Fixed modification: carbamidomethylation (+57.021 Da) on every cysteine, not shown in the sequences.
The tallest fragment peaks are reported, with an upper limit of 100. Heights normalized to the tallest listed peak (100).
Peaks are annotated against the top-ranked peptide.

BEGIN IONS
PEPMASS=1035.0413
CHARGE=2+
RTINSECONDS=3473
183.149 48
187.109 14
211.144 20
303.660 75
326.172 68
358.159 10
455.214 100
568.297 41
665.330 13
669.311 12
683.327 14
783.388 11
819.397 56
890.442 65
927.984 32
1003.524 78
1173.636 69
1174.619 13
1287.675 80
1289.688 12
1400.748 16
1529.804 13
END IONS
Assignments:
* 819.397 = y7
* 890.442 = y8
* 1003.524 = y9
* 1173.636 = y11
* 1287.675 = y12
* 1400.748 = y13
* 1529.804 = y14
* 927.984 = y17^2
* 669.311 = b6
* 187.109 = a2
* 183.149 = internal PL-CO
* 211.144 = internal PL
* 326.172 = internal PLD
* 455.214 = internal PLDE
* 568.297 = internal PLDEI
Best candidate: DVPLDEINGILASANDWVK (90%)
Intensity explained: 83% | Bond coverage: 8 of 18

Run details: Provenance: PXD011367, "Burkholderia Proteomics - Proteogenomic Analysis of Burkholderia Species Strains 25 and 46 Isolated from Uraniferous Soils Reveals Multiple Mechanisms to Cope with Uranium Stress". The sample was sourced from Burkholderia sp. H5.7(2011). The sample: strain: SRS-46; genome: SAMN08567954; material: cells; treatment: untreated (no uranium); dose: 0 µM uranium; time: 1 day; medium: 4 M medium with 0.04% yeast extract. Peptides were generated by digestion with trypsin. Data acquired on Q Exactive.